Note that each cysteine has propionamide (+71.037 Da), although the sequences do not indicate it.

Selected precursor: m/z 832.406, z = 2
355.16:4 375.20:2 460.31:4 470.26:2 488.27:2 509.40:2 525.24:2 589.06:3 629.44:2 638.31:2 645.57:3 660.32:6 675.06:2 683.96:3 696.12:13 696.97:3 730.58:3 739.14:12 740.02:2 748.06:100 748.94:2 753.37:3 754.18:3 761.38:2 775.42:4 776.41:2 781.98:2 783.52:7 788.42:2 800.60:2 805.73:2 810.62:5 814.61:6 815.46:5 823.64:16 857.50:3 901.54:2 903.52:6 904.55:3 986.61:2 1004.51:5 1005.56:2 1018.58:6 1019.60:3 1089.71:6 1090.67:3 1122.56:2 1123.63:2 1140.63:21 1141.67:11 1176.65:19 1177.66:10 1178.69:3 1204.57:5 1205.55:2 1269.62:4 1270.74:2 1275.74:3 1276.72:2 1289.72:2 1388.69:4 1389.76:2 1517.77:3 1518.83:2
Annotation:
y11+: 1176.65
p-H2O++: 823.64
y13++: 696.12
y11+ M+1: 1177.66
y9+: 1018.58
y6+: 660.32
y8+: 903.52
y10+: 1089.71
b10+: 1004.51
b12+: 1204.57
b14+: 1388.69
y7+: 775.42
b15+: 1517.77
y8+ M+1: 904.55
b13+: 1275.74
y12++: 645.57
y9+ M+1: 1019.60
y14++: 753.37
y10+ M+1: 1090.67
b15+ M+1: 1518.83
b8+: 761.38
b13+ M+1: 1276.72
y12+: 1289.72
b10-H2O+: 986.61
b5+: 488.27
b5-H2O+: 470.26
y15++: 781.98
b10+ M+1: 1005.56
b12+ M+1: 1205.55
b4+: 375.20
y7+ M+1: 776.41
b14+ M+1: 1389.76
Rank 1: TGDTISADKDAEALEK 0.99
Modified residues: none | Calculated monoisotopic mass: 1662.7948 Da | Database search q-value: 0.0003 | Source protein: Elongation factor G (EF-G) (fusA1, Q18CA6) | Taxon: Clostridioides difficile

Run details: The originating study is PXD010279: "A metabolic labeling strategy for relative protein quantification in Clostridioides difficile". Sample origin: Clostridioides difficile 630. Conditions of this sample: strain: 630Δerm; material: cells; extract: cytosolic protein fraction; medium: brain heart infusion (BHI) complex medium; time: late exponential phase; internal standard: 15N-labelled cells grown on 15N-CDCM. The digestion used trypsin. Measured on LTQ Orbitrap Velos (CID). Fragment tolerance: 0.5 m/z.